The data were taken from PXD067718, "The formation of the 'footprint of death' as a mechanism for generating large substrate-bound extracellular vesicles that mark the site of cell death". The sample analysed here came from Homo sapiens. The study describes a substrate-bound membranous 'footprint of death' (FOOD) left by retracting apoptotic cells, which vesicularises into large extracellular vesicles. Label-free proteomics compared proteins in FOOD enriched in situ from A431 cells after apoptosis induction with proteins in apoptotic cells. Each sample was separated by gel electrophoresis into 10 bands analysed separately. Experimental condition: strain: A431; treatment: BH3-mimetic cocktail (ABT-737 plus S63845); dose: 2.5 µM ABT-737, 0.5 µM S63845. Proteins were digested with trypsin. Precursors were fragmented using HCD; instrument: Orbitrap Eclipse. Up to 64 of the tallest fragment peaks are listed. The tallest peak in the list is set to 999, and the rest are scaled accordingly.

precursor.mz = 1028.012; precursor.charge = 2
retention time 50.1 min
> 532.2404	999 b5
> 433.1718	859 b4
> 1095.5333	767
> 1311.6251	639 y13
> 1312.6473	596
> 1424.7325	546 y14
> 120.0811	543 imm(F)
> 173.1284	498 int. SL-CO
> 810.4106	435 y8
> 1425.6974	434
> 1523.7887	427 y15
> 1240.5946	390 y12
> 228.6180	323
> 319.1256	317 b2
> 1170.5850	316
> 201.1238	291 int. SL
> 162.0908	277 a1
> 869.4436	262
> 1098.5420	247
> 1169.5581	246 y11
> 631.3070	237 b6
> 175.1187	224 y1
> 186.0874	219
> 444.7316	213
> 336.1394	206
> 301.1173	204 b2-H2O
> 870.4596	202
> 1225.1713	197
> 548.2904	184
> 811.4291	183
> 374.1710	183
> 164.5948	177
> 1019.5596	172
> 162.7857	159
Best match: [Acetyl]-FEGGVVIAADMLGSYGSLAR
ID confidence: very weak